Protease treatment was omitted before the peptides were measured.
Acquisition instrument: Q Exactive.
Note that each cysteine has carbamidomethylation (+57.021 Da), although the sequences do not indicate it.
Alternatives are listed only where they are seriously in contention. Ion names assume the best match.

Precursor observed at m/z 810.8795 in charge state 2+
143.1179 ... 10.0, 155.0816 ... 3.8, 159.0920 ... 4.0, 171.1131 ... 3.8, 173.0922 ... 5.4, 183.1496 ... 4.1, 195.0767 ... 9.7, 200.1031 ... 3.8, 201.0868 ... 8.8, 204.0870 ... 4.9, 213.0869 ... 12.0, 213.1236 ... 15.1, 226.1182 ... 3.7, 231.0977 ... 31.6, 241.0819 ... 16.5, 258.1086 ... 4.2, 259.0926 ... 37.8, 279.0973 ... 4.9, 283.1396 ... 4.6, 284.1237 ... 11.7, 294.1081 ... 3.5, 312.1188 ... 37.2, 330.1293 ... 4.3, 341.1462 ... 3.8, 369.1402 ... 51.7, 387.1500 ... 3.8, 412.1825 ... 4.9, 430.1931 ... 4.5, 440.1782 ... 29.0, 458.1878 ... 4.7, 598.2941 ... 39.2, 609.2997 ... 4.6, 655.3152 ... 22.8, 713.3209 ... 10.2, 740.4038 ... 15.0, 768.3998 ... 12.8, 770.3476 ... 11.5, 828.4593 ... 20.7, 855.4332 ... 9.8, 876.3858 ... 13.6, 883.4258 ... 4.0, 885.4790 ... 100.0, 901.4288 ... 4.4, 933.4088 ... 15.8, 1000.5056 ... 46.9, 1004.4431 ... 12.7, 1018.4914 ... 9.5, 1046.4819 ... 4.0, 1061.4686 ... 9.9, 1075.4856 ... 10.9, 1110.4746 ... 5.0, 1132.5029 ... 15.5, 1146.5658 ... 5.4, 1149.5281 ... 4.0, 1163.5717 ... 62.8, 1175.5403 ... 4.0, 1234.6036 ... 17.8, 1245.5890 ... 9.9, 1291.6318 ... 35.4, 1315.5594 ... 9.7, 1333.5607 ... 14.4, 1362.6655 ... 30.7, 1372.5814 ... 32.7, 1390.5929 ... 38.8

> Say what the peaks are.
y8 828.4593, y9 885.4790, y10 1000.5056, y11 1163.5717, y12 1234.6036, y13 1291.6318, y14 1362.6655, b2 259.0926, b3 330.1293, b4 387.1500, b5 458.1878, b13 1333.5607, b14 1390.5929, y12-NH3++ 609.2997, b2-H2O 241.0819, b3-H2O 312.1188, b4-H2O 369.1402, b5-H2O 440.1782, b13-H2O 1315.5594, b14-H2O 1372.5814, a2 231.0977, a5 430.1931, internal GI-CO 143.1179, internal GP 155.0816, internal GI 171.1131, internal TA 173.0922, internal AGA 200.1031, internal EA 201.0868, internal EAG 258.1086, internal YD 279.0973, internal PRTADG 598.2941

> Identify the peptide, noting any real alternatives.
EEAGAYDGPRTADGIV, probability 99%

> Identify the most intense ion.
Peak m/z 885.4790 -> y9: the last 9 residues (GPRTADGIV), charge 1+.

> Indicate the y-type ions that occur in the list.
y8, y9, y10, y11, y12, y13 and y14.

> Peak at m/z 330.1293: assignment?
m/z: 330.1293 | Ion: b3 | Description: the first 3 residues (EEA), charge 1+